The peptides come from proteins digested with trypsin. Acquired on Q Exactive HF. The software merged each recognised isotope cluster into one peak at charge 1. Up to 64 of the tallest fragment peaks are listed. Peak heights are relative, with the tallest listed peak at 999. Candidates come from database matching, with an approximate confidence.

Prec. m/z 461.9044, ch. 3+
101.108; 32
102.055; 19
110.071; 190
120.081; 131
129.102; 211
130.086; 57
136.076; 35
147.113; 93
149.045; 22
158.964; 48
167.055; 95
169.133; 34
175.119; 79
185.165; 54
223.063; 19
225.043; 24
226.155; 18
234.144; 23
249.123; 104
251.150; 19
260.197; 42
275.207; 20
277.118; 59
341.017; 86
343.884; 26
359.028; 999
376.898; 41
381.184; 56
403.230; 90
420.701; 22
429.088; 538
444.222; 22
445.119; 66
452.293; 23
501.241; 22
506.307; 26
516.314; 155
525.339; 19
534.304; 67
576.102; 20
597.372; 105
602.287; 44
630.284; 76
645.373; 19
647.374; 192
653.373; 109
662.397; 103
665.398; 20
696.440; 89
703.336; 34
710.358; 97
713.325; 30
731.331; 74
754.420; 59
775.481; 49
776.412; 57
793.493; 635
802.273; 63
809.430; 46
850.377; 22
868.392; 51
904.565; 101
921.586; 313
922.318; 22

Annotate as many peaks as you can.
y1 +R: 175.12
y3 +ID: 403.23
y4 +L: 516.31
y5 +H: 653.37
y6 +T: 754.42
b4: 444.22
b5 +G: 501.24
b6 +E: 630.28
b7 +T: 731.33
b8 +H: 868.39
b7-H2O: 713.33
b8-H2O: 850.38
a6: 602.29
a7: 703.34
Imm-E: 102.06
Imm-H: 110.07

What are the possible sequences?
1. RTGEGETHLIDR 0.99

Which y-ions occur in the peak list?
y1, y3, y4, y5 and y6.